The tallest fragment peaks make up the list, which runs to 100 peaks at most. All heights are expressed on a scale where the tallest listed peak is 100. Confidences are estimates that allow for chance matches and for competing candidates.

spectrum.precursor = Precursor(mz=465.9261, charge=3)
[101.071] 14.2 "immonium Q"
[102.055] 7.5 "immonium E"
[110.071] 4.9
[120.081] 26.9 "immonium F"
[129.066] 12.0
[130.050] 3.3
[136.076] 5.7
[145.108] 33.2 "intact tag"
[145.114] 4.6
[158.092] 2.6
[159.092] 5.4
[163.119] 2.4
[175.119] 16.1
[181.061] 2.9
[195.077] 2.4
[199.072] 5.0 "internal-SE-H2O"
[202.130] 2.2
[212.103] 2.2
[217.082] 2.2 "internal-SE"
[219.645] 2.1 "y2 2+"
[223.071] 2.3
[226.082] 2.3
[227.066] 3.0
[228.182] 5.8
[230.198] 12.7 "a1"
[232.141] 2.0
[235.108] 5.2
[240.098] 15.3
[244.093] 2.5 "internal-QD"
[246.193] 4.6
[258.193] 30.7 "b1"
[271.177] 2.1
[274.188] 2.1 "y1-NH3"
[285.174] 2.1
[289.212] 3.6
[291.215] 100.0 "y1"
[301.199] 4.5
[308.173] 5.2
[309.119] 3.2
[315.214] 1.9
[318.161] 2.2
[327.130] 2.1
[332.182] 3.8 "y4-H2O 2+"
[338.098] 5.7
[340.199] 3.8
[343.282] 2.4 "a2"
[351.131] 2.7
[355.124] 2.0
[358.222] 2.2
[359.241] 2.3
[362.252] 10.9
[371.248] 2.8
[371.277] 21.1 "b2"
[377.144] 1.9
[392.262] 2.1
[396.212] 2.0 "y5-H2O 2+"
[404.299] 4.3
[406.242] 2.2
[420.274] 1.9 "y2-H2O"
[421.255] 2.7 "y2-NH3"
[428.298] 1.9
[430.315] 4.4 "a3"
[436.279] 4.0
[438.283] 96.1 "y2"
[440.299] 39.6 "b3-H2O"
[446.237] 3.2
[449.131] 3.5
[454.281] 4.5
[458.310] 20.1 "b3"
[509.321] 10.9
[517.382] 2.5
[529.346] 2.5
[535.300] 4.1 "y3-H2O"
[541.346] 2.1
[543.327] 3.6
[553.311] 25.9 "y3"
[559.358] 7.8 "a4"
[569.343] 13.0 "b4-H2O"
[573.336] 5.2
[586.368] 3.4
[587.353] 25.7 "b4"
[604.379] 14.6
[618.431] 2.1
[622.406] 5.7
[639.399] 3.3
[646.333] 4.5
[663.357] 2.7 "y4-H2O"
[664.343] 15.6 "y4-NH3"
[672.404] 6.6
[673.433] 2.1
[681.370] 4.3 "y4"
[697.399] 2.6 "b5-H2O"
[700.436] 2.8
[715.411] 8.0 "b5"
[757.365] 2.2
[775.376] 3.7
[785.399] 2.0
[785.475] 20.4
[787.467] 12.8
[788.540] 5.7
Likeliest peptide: (+144.10)-LLSEQQDFK(+144.10) (99%)
Chemical formula: C57[13C]6H102N14[15N]2O19
Monoisotopic mass: 1394.7649 Da
Precursor error: -6.0 ppm
Intensity explained: 63%
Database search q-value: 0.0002
Observed mass: 1394.756 Da

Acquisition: The origin of the sample is Mus musculus. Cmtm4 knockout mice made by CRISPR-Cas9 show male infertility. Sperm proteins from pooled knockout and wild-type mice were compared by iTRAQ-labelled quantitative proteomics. The sample: material: sperm; itraq mix: Cmtm4 knockout and wild type. Enzyme: trypsin. MS/MS acquired on Q Exactive.